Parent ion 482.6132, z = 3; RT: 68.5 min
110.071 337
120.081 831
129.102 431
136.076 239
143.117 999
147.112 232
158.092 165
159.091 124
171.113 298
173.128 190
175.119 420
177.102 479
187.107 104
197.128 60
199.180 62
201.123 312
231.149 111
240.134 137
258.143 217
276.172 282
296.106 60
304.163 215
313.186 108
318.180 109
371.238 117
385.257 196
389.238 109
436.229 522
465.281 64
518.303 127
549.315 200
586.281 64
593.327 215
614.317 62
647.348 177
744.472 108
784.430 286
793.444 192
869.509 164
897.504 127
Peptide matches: {"(+57.02)-IRGETLGLIGFGR": "favoured, 70%"}
Neutral mass: 1444.818 Da
Annotation:
110.071 337 unassigned
120.081 831 immonium F
129.102 431 unassigned
136.076 239 unassigned
143.117 999 a1
147.112 232 unassigned
158.092 165 y1-NH3
159.091 124 unassigned
171.113 298 b1
173.128 190 unassigned
175.119 420 y1
177.102 479 unassigned
187.107 104 unassigned
197.128 60 unassigned
199.180 62 unassigned
201.123 312 unassigned
231.149 111 unassigned
240.134 137 unassigned
258.143 217 unassigned
276.172 282 unassigned
296.106 60 unassigned
304.163 215 unassigned
313.186 108 unassigned
318.180 109 int. IGF
371.238 117 unassigned
385.257 196 unassigned
389.238 109 unassigned
436.229 522 y4
465.281 64 unassigned
518.303 127 unassigned
549.315 200 y5
586.281 64 unassigned
593.327 215 unassigned
614.317 62 unassigned
647.348 177 unassigned
744.472 108 unassigned
784.430 286 b7
793.444 192 unassigned
869.509 164 unassigned
897.504 127 unassigned

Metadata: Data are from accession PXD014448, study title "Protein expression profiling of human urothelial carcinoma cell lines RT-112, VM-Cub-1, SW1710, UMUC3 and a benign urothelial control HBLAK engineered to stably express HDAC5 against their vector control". Sample source (organism): Homo sapiens. Sample details: strain: SW1710; material: cultured cells; genotype: HDAC5 overexpression (lentiviral); health: urothelial carcinoma; medium: DMEM GlutaMAX with 10% fetal calf serum. The proteins were cleaved with trypsin. Instrument and fragmentation method: Q Exactive, HCD.